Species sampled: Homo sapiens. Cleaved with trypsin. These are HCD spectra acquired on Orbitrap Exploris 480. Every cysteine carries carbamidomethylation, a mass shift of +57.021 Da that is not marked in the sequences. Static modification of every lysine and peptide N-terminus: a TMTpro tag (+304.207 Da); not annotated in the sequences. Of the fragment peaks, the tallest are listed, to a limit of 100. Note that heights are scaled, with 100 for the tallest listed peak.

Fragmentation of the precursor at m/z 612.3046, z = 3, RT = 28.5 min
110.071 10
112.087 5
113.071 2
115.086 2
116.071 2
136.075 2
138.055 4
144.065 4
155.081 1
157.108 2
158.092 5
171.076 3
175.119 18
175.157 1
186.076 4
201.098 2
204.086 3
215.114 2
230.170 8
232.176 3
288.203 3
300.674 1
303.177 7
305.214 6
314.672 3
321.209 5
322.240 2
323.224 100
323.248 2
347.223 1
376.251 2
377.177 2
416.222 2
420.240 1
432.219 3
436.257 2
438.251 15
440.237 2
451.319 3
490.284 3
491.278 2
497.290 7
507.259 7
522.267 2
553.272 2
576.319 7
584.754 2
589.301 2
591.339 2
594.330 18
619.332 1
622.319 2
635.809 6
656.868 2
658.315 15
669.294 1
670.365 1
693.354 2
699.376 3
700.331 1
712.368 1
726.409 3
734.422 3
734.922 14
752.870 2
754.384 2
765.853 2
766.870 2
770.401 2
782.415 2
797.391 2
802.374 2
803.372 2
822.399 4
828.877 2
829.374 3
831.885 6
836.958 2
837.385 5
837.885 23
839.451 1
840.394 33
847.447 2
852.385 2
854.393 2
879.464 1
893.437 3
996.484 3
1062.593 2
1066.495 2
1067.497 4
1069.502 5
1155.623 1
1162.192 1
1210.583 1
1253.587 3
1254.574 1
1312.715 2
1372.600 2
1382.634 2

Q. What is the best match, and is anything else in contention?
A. MEGAEAQRPEEAGR
Certainty: confident, 99%
Next best: none found

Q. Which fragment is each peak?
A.
R-NH3 immonium 112.087
y1-H2O 157.108
y1-NH3 158.092
y1 175.119
y2-NH3 215.114
y3 303.177
whole tag 305.214
y4 432.219
b1 436.257
y9²⁺ 507.259
b8²⁺ 589.301
b3 622.319
y12²⁺ 635.809
y6 658.315
b4 693.354
y13²⁺ 700.331
b11²⁺ 766.870
y7-NH3 797.391
b5 822.399
b6 893.437
y9-NH3 996.484
y12-NH3 1253.587
y13-NH3 1382.634

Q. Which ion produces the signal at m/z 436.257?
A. m/z 436.257 is b1: the first residue (M), charge 1+.

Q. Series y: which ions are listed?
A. y1, y3, y4, y6, y9, y12 and y13.